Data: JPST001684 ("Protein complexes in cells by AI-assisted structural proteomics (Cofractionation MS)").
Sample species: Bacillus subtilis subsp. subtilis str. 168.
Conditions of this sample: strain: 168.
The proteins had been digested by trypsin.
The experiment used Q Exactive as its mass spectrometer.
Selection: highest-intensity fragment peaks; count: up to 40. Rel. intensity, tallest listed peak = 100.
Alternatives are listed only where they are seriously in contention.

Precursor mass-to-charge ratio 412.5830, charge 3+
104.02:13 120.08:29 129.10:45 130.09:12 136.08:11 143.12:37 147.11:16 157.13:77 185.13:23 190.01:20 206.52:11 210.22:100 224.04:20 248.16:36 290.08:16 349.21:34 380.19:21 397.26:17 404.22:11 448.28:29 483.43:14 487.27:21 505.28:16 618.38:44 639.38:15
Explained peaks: y1+ (147.11), y2+ (248.16), y3+ (349.21), y4+ (448.28), y6+ (618.38), b5+ (505.28), y1-H2O+ (129.10), y1-NH3+ (130.09), b3-H2O++ (120.08), b5-H2O+ (487.27)
Assignment: KAGFTLGIVTTK (firm, 99%)
Theoretical neutral mass: 1234.7285 Da | Intensity explained: 41% | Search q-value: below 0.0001 | Protein: Pyrophosphatase PpaX (ppaX, Q9JMQ2) | Measured neutral mass: 1234.727 Da